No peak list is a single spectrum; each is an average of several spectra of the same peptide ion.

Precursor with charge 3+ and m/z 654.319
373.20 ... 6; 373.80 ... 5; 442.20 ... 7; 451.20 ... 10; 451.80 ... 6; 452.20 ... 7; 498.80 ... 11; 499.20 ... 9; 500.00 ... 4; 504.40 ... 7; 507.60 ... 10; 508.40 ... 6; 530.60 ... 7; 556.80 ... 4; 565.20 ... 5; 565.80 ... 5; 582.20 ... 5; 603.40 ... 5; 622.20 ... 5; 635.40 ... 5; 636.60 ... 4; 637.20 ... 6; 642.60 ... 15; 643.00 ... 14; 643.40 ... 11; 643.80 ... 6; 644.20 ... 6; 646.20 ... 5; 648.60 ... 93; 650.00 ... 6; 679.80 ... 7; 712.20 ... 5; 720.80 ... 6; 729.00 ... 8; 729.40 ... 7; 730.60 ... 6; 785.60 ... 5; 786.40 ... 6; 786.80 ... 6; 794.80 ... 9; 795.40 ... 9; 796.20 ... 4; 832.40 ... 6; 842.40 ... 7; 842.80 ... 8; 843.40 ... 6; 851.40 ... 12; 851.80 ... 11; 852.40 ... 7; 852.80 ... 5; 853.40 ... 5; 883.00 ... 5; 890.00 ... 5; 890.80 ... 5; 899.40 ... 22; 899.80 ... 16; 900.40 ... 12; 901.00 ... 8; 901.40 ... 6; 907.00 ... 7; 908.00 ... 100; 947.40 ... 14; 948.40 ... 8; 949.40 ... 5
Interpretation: HPSYNSNTLDNDVMLIK (0.99)
Chemical formula: C84H133N23O29S | Theoretical neutral mass: 1959.9360 Da | Bond coverage: 8 of 16 | Order not fixed by the main ion series: H1-T8, N11-D12
Annotation:
- 373.20: y3
- 451.20: b8²⁺
- 498.80: b9-H2O²⁺
- 504.40: y4
- 507.60: b9²⁺
- 603.40: y5
- 648.60: precursor-H2O³⁺
- 794.80: b14²⁺
- 832.40: y7
- 851.40: b15²⁺
- 899.40: b16-NH3²⁺ or b16-H2O²⁺
- 908.00: b16²⁺
- 947.40: y8
- 948.40: y8 13C

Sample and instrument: The specimen is from Danio rerio. Ions fragmented via CID. Low-resolution MS/MS; allow 0.5 m/z on fragment masses.